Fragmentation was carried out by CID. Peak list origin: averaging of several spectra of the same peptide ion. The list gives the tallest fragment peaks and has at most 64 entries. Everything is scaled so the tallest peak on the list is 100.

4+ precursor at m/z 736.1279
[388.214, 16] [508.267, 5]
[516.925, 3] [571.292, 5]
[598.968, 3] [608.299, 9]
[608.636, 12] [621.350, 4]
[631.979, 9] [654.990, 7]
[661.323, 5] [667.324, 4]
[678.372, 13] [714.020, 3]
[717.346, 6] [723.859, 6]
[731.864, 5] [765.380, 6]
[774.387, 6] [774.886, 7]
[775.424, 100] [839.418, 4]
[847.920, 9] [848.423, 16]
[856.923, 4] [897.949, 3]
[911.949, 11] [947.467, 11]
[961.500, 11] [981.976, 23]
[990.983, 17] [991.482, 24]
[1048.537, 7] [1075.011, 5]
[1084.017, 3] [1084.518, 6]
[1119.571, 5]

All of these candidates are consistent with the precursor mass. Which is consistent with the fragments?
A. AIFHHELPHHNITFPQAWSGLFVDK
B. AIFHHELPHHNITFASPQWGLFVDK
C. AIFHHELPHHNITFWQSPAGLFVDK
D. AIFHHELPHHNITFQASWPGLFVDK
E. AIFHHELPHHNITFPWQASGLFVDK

D, sequence AIFHHELPHHNITFQASWPGLFVDK.

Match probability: 99%
Peak annotations: 388.214 [y7²⁺], 508.267 [y4], 608.299 [b15³⁺], 608.636 [b15³⁺ 13C], 621.350 [y5], 631.979 [b16³⁺], 667.324 [b11²⁺], 678.372 [y6], 717.346 [b6-H2O], 723.859 [b12²⁺], 731.864 [parent-NH3⁴⁺], 765.380 [b13-H2O²⁺], 774.387 [b13²⁺], 774.886 [b13²⁺ 13C], 775.424 [y7], 847.920 [b14²⁺], 848.423 [b7], 911.949 [b15²⁺], 947.467 [b16²⁺], 961.500 [y8], 981.976 [b17-H2O²⁺], 990.983 [b17²⁺], 991.482 [b17²⁺ 13C], 1048.537 [y9], 1075.011 [b18-H2O²⁺], 1084.017 [b18²⁺], 1084.518 [b18²⁺ 13C], 1119.571 [y10]